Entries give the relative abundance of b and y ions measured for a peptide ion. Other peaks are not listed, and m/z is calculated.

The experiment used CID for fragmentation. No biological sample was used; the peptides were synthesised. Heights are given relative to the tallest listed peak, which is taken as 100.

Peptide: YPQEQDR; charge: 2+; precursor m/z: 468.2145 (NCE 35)
175.119 [15] <y1>,
261.123 [11] <b2>,
274.127 [1] <y4++>,
290.146 [12] <y2>,
338.156 [9] <y5++>,
386.683 [100] <y6++>,
418.204 [14] <y3>,
547.247 [24] <y4>,
646.283 [3] <b5>,
675.306 [35] <y5>,
761.310 [15] <b6>,
772.358 [8] <y6>

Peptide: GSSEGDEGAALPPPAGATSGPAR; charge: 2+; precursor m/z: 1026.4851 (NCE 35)
343.209 [1] <y3>,
361.135 [1] <b4>,
400.230 [1] <y4>,
418.157 [1] <b5>,
487.262 [1] <y5>,
533.184 [1] <b6>,
539.786 [1] <y12++>,
588.310 [1] <y6>,
596.328 [1] <y13++>,
631.846 [1] <y14++>,
659.347 [1] <y7>,
662.226 [1] <b7>,
667.365 [1] <y15++>,
695.875 [1] <y16++>,
716.369 [1] <y8>,
719.248 [1] <b8>,
760.397 [1] <y17++>,
787.406 [1] <y9>,
790.285 [1] <b9>,
846.421 [1] <y19++>,
861.322 [3] <b10>,
884.458 [1] <y10>,
910.942 [1] <y20++>,
954.458 [1] <y21++>,
974.406 [31] <b11>,
981.511 [4] <y11>,
997.974 [1] <y22++>,
1071.459 [1] <b12>,
1078.564 [100] <y12>,
1168.512 [1] <b13>,
1191.648 [8] <y13>,
1262.685 [4] <y14>,
1265.564 [1] <b14>,
1333.722 [1] <y15>,
1336.602 [1] <b15>,
1390.744 [2] <y16>,
1393.623 [1] <b16>,
1464.660 [1] <b17>,
1519.786 [1] <y17>,
1565.708 [1] <b18>,
1634.813 [1] <y18>,
1652.740 [1] <b19>,
1691.835 [1] <y19>,
1709.761 [1] <b20>,
1820.877 [1] <y20>,
1877.851 [1] <b22>

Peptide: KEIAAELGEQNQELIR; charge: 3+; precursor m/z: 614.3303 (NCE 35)
175.119 [6] <y1>,
186.118 [1] <b3++>,
201.147 [1] <y3++>,
257.155 [1] <b5++>,
258.145 [2] <b2>,
288.203 [19] <y2>,
321.676 [1] <b6++>,
329.698 [3] <y5++>,
371.229 [10] <b3>,
378.219 [7] <b7++>,
386.719 [6] <y6++>,
401.287 [24] <y3>,
406.729 [5] <b8++>,
442.266 [16] <b4>,
450.749 [18] <y7++>,
471.251 [17] <b9++>,
513.303 [24] <b5>,
515.270 [9] <y8++>,
530.330 [35] <y4>,
535.280 [33] <b10++>,
543.781 [20] <y9++>,
592.301 [20] <b11++>,
600.323 [26] <y10++>,
642.346 [36] <b6>,
656.331 [40] <b12++>,
658.388 [19] <y5>,
664.844 [22] <y11++>,
700.362 [9] <y12++>,
720.852 [32] <b13++>,
735.881 [4] <y13++>,
755.430 [49] <b7>,
772.431 [33] <y6>,
777.394 [41] <b14++>,
792.423 [3] <y14++>,
812.451 [17] <b8>,
833.936 [100] <b15++>,
856.944 [4] <y15++>,
900.490 [17] <y7>,
941.494 [19] <b9>,
1029.532 [3] <y8>,
1069.552 [9] <b10>,
1086.554 [6] <y9>,
1183.595 [2] <b11>,
1199.638 [1] <y10>,
1311.654 [1] <b12>,
1440.697 [1] <b13>

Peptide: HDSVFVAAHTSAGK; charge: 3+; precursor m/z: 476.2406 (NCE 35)
138.089 [1] <y3++>,
147.113 [4] <y1>,
170.566 [1] <b3++>,
204.134 [8] <y2>,
220.100 [1] <b4++>,
232.129 [1] <y5++>,
253.093 [39] <b2>,
275.171 [6] <y3>,
293.635 [5] <b5++>,
300.659 [49] <y6++>,
336.177 [28] <y7++>,
340.125 [4] <b3>,
343.169 [24] <b6++>,
362.203 [29] <y4>,
371.696 [39] <y8++>,
378.687 [48] <b7++>,
414.206 [7] <b8++>,
421.230 [32] <y9++>,
439.194 [26] <b4>,
463.251 [67] <y5>,
482.735 [13] <b9++>,
494.764 [13] <y10++>,
533.259 [23] <b10++>,
544.298 [11] <y11++>,
576.775 [11] <b11++>,
586.262 [100] <b5>,
587.814 [67] <y12++>,
600.310 [90] <y6>,
612.294 [7] <b12++>,
640.805 [62] <b13++>,
645.328 [79] <y13++>,
671.347 [66] <y7>,
685.330 [70] <b6>,
742.384 [77] <y8>,
756.367 [38] <b7>,
827.405 [37] <b8>,
841.453 [14] <y9>,
964.464 [1] <b9>,
988.521 [6] <y10>,
1087.589 [1] <y11>

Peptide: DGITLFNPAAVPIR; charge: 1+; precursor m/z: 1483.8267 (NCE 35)
484.324 [8] <y4>,
555.361 [2] <y5>,
626.398 [1] <y6>,
647.340 [1] <b6>,
723.451 [30] <y7>,
837.494 [10] <y8>,
858.436 [1] <b8>,
929.473 [1] <b9>,
984.562 [13] <y9>,
1000.510 [5] <b10>,
1097.647 [7] <y10>,
1099.578 [4] <b11>,
1196.631 [1] <b12>,
1198.694 [4] <y11>,
1311.778 [1] <y12>,
1368.800 [100] <y13>

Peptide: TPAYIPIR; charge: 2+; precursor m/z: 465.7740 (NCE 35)
175.119 [3] <y1>,
199.108 [18] <b2>,
270.145 [18] <b3>,
288.203 [1] <y2>,
331.205 [1] <y5++>,
366.724 [5] <y6++>,
385.256 [50] <y3>,
415.250 [100] <y7++>,
433.208 [20] <b4>,
498.340 [48] <y4>,
546.292 [15] <b5>,
643.345 [1] <b6>,
661.403 [44] <y5>,
732.440 [58] <y6>,
756.429 [3] <b7>,
829.493 [3] <y7>

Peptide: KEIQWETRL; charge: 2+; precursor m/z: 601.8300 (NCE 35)
258.145 [15] <b2>,
288.203 [5] <y2>,
343.187 [1] <b5++>,
371.229 [19] <b3>,
389.251 [81] <y3>,
407.708 [3] <b6++>,
416.719 [1] <y6++>,
458.232 [1] <b7++>,
473.261 [2] <y7++>,
499.287 [6] <b4>,
518.293 [36] <y4>,
536.283 [60] <b8++>,
685.367 [8] <b5>,
704.373 [94] <y5>,
814.409 [55] <b6>,
832.431 [73] <y6>,
915.457 [4] <b7>,
945.515 [100] <y7>,
1071.558 [1] <b8>,
1074.558 [86] <y8>

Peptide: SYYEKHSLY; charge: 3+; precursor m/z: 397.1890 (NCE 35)
182.081 [9] <y1>,
251.103 [6] <b2>,
260.132 [1] <y4++>,
295.165 [1] <y2>,
324.179 [1] <y5++>,
336.155 [1] <b5++>,
382.197 [2] <y3>,
388.701 [7] <y6++>,
404.685 [1] <b6++>,
414.166 [1] <b3>,
448.201 [1] <b7++>,
470.232 [100] <y7++>,
504.743 [4] <b8++>,
519.256 [1] <y4>,
543.209 [1] <b4>,
551.764 [8] <y8++>,
647.351 [1] <y5>,
776.394 [1] <y6>,
808.362 [1] <b6>,
895.394 [1] <b7>,
939.457 [1] <y7>